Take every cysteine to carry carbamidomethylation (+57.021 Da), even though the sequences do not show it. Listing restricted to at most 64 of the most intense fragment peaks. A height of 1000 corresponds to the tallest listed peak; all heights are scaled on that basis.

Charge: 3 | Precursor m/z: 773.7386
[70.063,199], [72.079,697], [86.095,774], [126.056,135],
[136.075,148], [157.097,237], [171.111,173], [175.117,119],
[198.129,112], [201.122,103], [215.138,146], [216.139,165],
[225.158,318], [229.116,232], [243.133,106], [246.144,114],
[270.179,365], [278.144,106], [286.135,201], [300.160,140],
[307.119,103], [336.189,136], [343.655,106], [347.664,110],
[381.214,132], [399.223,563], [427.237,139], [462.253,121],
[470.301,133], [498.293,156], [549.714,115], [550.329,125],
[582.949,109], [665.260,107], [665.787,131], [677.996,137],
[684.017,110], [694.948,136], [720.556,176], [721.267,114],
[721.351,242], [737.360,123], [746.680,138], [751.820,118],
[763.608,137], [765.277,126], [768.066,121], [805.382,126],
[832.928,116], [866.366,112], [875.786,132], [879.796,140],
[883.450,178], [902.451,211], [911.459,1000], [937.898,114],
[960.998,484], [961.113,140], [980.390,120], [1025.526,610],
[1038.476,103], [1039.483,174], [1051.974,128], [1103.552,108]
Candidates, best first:
  LGVEVGTDVTMGIRPEDVYLR [0.90]
Modifications: none
Matched intensity: 52%
From protein: ABC-type D-xylose/L-arabinose transporter (malK, I3R823)
Measured neutral mass: 2318.194 Da
Fragment matches: 70.063 -> immonium P; 72.079 -> immonium V; 86.095 -> immonium L/I; 136.075 -> immonium Y; 157.097 -> internal-GV; 171.111 -> b2; 175.117 -> y1; 201.122 -> internal-VT; 229.116 -> internal-VE; 270.179 -> b3; 381.214 -> b4-H2O; 399.223 -> b4; 498.293 -> b5; 550.329 -> y4; 768.066 -> p-NH3+++; 902.451 -> y16-H2O++; 911.459 -> y16++; 960.998 -> y17++; 1025.526 -> y18++; 1103.552 -> y20++

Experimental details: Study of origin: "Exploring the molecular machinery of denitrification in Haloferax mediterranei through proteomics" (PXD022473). The analysed material came from Haloferax mediterranei ATCC 33500. Sample conditions: strain: R-4 (ATCC 33500); material: membrane fraction (detergent micelles); genotype: wild type; treatment: anaerobic with 50 mM nitrate (denitrifying); time: 6 days anaerobic incubation; medium: 20% salt water with 0.5% yeast extract; extract: Triton X-100 solubilised membrane proteins; method: reversed-phase peptide LC, positive ESI QTOF, Auto MS/MS. Peptides were produced with trypsin as the protease. Fragmentation used: CID.